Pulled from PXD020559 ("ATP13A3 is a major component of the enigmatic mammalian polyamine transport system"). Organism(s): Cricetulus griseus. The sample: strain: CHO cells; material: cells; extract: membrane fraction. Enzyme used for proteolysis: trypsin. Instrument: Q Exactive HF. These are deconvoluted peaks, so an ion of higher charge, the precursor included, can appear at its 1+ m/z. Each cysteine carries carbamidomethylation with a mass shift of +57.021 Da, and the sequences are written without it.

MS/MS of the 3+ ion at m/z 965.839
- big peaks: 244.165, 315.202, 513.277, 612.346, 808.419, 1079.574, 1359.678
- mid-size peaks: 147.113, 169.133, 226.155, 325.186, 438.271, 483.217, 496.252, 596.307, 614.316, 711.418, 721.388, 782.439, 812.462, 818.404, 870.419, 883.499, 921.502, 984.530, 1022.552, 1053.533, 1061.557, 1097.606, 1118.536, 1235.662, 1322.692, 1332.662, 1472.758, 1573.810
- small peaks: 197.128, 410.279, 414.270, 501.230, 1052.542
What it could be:
#1 LGAPVSSGLSDLFDLTSGVGTLSGSYVAPK, confident, 99%
Intensity explained: 55%
Bonds covered: 15 of 29
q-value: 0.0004
Measured neutral mass: 2894.495 Da
Marked peaks: y1 (147.113) | y2 (244.165) | y3 (315.202) | y4 (414.270) | y7 (721.388) | y8 (808.419) | y9 (921.502) | y10 (1022.552) | y11 (1079.574) | y13 (1235.662) | y14 (1322.692) | b5 (438.271) | b9 (782.439) | b14 (1359.678) | b15 (1472.758) | b16 (1573.810) | y2-H2O (226.155) | y11-H2O (1061.557) | int. PV-CO (169.133) | int. PV (197.128) | int. GAPV (325.186)